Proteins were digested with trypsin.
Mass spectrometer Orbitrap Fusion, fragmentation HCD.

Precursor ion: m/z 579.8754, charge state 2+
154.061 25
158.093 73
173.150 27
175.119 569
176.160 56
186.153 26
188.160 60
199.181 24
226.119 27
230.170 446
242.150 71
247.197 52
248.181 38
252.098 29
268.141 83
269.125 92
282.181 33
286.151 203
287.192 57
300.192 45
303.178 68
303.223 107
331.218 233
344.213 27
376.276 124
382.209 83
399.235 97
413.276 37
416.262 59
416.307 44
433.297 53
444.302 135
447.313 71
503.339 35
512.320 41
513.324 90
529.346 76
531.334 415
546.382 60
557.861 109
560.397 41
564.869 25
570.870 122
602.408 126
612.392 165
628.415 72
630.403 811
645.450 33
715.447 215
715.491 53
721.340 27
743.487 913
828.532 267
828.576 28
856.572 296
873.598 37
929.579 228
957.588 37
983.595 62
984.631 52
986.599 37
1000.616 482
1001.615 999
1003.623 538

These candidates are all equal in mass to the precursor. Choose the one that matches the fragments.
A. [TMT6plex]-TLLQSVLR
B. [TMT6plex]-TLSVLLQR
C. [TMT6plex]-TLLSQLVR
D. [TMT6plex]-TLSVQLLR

B: [TMT6plex]-TLSVLLQR. b and y ions that find a matching peak: 6 for A, 14 for B, 6 for C and 10 for D.

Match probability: 99%
Marked peaks:
ion	m/z
y1-NH3	158.093
y1	175.119
tag ion	230.170
int(LQ)	242.150
int(LSV-H2O)	282.181
y2-NH3	286.151
int(LSV)	300.192
y2	303.178
a1	303.223
b1	331.218
y3-NH3	399.235
int(LSVL)	413.276
y3	416.262
a2	416.307
b2	444.302
a3	503.339
y4-NH3	512.320
b3-H2O	513.324
y4	529.346
b3	531.334
precursor-H2O++	570.870
a4	602.408
b4-H2O	612.392
y5	628.415
b4	630.403
y6	715.447
a5	715.491
b5	743.487
y7	828.532
a6	828.576
b6	856.572
b7	984.631